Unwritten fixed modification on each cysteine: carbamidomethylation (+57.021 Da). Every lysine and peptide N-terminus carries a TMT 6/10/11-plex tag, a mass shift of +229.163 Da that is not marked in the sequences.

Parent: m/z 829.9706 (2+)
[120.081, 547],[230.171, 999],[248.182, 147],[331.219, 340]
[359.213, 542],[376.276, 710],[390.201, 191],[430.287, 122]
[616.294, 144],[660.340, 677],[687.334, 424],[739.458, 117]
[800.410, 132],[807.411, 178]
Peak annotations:
m/z 230.171: cleaved tag
m/z 376.276: y1
m/z 660.340: b4
m/z 120.081: immonium F
m/z 359.213: b1
m/z 331.219: a1
m/z 807.411: b5
m/z 430.287: a2
m/z 739.458: y4
Proposed sequence: EVSDFISYLK
Match confidence: secure
Mods: only the fixed ones; Calculated monoisotopic mass: 1657.9333 Da; Precursor error: -4.0 ppm; Cleavages seen: 5 of 9; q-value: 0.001; Neutral mass: 1657.927 Da

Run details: The sample material stems from Danio rerio. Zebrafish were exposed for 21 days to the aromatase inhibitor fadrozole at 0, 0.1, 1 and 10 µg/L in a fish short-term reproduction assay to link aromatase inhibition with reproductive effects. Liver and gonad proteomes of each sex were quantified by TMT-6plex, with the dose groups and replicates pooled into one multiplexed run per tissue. The sample: material: liver; time: 21 days exposure. Proteins were proteolysed with trypsin. Instrument: Q Exactive.